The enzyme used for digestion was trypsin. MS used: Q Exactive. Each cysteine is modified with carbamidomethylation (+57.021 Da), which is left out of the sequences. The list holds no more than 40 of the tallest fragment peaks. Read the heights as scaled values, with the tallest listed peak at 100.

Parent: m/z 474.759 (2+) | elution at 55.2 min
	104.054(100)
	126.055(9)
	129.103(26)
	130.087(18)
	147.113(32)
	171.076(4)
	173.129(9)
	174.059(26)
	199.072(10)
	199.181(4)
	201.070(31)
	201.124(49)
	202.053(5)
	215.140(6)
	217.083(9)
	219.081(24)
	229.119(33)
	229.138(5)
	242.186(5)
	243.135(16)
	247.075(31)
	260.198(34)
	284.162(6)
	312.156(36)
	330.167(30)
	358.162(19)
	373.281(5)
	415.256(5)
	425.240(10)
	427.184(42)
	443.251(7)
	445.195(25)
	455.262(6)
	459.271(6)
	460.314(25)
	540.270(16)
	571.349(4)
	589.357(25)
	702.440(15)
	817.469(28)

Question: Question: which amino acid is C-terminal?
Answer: K (lysine).

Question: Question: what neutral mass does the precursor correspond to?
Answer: First m/z − 1.00728, then × 2: 947.503 Da.

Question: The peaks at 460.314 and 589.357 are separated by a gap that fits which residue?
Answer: Spacing 129.043 -> glutamate (E), residue mass 129.043.

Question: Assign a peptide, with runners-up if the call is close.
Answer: MDIESIIK
Confidence in the match: very strong
Could also be: none close

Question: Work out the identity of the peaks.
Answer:
| m/z | ion |
|---|---|
| 104.054 | Imm-M |
| 129.103 | y1-18 |
| 130.087 | y1-17 |
| 147.113 | y1 |
| 173.129 | internal SI-28 |
| 199.072 | internal ES-18 |
| 201.124 | internal SI |
| 215.140 | internal IE-28 |
| 217.083 | internal ES |
| 219.081 | a2 |
| 229.119 | internal DI |
| 242.186 | y2-18 |
| 243.135 | internal IE |
| 247.075 | b2 |
| 260.198 | y2 |
| 312.156 | internal IES-18 |
| 330.167 | internal IES |
| 358.162 | internal DIE |
| 373.281 | y3 |
| 443.251 | internal IESI |
| 445.195 | internal DIES |
| 460.314 | y4 |
| 571.349 | y5-18 |
| 589.357 | y5 |
| 702.440 | y6 |
| 817.469 | y7 |

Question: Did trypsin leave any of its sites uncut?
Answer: No missed cleavages.

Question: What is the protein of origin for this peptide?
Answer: phenylalanine--tRNA ligase (pheS, A0A0B7GVG9, Treponema phagedenis), residues 1 to 8.

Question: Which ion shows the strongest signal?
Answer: The ion Imm-M gives the peak at m/z 104.054; it corresponds to the immonium ion of methionine.

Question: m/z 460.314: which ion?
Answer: You are looking at y4 at m/z 460.314, which corresponds to the last 4 residues (SIIK), charge 1+.